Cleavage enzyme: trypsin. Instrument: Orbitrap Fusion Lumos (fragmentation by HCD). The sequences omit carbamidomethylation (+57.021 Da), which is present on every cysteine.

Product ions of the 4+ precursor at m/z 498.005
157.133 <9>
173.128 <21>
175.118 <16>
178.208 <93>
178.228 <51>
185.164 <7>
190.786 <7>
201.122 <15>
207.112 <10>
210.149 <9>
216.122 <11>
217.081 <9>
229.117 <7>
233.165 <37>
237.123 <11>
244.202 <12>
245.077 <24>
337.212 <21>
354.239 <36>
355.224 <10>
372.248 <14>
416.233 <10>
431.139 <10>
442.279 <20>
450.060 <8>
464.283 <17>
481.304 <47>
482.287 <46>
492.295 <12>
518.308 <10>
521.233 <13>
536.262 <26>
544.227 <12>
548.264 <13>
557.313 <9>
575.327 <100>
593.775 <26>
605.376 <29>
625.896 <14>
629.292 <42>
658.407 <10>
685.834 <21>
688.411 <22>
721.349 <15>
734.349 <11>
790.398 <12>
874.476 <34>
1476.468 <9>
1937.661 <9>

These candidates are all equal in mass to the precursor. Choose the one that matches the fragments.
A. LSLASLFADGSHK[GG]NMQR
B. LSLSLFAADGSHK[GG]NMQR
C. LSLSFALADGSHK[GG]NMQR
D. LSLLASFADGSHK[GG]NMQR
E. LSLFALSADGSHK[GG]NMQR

(C)

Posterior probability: 99%
What each peak is: 629.292 is y10 2+; 593.775 is y9 2+; 536.262 is y8 2+; 685.834 is y11 2+; 173.128 is a2; 175.118 is y1; 721.349 is y12 2+; 201.122 is b2; 548.264 is y4; 790.398 is y5